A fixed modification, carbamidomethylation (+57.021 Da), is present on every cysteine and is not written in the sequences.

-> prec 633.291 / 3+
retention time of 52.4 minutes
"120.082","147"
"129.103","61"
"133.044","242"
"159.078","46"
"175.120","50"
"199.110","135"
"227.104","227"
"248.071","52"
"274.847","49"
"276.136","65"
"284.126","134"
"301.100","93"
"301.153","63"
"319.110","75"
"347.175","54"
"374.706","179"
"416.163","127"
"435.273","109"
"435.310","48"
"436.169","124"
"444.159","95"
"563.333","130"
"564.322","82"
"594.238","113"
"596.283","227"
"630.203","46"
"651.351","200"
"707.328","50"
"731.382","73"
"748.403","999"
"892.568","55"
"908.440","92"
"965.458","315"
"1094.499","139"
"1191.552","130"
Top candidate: ASCFQIPEGCPSEIFR
Est. probability: 99%
Molecular formula: C82H124N22O26S2
Theoretical neutral mass: 1896.8499 Da
Bond coverage: 12 of 15
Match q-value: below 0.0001
Protein match: non-specific protein-tyrosine kinase (LOC113495033, A0A7E5VM51)
Residues: 1064-1079
Taxon: Trichoplusia ni
Observed mass: 1896.851 Da
Residues whose order the peaks leave open: A1-S2, F4-Q5, I14-F15
Annotation: F immonium = 120.082; C(cam) immonium = 133.044; b2 = 159.078; y1 = 175.120; int. PE-28 = 199.110; int. PE = 227.104; int. SC = 248.071; int. FQ = 276.136; int. PEG = 284.126; b3-18 = 301.100; b3 = 319.110; y6^2 = 374.706; y3 = 435.273; int. CFQ = 436.169; int. PEGC = 444.159; y4 = 564.322; b5 = 594.238; y10^2 = 596.283; y5 = 651.351; b6 = 707.328; y6-17 = 731.382; y6 = 748.403; y7 = 908.440; y8 = 965.458; y9 = 1094.499; y10 = 1191.552

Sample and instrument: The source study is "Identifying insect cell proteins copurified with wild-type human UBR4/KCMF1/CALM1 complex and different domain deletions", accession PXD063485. Taxon: Trichoplusia ni. Sample conditions: strain: High Five cells; material: purified recombinant human UBR4/KCMF1/CALM1 complex with copurified insect proteins; extract: HisTrap affinity and size-exclusion purification. The protease here was trypsin. MS instrument: Orbitrap Exploris 480 | fragmentation: HCD.